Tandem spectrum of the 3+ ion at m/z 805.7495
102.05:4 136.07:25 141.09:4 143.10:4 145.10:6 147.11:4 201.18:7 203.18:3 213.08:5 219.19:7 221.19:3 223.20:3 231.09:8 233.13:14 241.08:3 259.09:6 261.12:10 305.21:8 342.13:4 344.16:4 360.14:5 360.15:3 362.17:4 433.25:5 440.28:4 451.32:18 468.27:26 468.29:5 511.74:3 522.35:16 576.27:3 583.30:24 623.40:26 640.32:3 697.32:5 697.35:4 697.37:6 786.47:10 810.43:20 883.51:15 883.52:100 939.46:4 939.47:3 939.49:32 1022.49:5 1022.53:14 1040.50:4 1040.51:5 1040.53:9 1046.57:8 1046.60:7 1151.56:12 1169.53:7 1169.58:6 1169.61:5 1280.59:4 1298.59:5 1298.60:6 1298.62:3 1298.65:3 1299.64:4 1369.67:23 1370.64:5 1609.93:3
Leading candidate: [iTRAQ8plex]-YN[Deamidated]GGLETEEAYPYTAK[iTRAQ8plex]
Certainty: 99%
Elemental formula: C95[13C]14H163N23[15N]2O36 | Precursor mass error: +6.8 ppm | Share of listed intensity explained: 52% | Bond coverage: 14 of 15 | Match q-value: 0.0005 | Organism: Arachis hypogaea | Residues the ladder does not order: none
Marked peaks:
883.52,y5
623.40,y3
468.27,b1
583.30,b2
810.43,b5
451.32,y1
522.35,y2
233.13,int. YP-28
1151.56,b8-18
786.47,y4
261.12,int. YP
1046.57,y6
1298.60,b9
1040.51,b7
433.25,y5-18^2+
440.28,a1
1280.59,b9-18
362.17,int. PYT
697.35,b4
640.32,b3
939.47,b6

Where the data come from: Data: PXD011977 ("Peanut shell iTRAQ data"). The sample was prepared from Arachis hypogaea. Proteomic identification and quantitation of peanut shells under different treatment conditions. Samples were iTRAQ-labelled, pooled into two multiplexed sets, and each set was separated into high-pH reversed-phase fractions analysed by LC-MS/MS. Proteolysis: trypsin. Instrument = TripleTOF 5600.